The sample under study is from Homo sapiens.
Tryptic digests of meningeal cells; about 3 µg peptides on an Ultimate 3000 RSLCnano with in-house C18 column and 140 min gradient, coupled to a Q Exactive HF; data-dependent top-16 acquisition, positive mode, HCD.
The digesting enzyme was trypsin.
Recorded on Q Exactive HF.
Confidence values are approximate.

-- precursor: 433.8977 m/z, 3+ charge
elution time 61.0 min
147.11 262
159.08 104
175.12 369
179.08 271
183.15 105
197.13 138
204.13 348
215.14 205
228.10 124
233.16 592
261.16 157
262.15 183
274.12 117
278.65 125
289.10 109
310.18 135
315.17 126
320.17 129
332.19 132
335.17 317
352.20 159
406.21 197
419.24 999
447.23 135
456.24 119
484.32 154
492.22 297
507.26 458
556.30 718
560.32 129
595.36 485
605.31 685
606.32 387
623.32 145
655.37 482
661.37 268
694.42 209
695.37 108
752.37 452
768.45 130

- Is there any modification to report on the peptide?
  No reportable modification.

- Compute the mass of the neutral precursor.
  1298.671 Da, from (m/z − 1.00728) × 3.

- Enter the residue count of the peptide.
  Residue count: 12.

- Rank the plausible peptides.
  ASQGSTLVHPFR
Est. probability: 0.99

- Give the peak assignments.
  175.12 (y1); 419.24 (y3); 556.30 (y4); 278.65 (y4²⁺); 655.37 (y5); 768.45 (y6); 159.08 (b2)
Probably co-isolated: KPIAGQVVTAMGK/3 at m/z 433.92, with 147.11 (y1); 204.13 (y2); 335.17 (y3); 406.21 (y4); 507.26 (y5); 595.36 (b6); 694.42 (b7)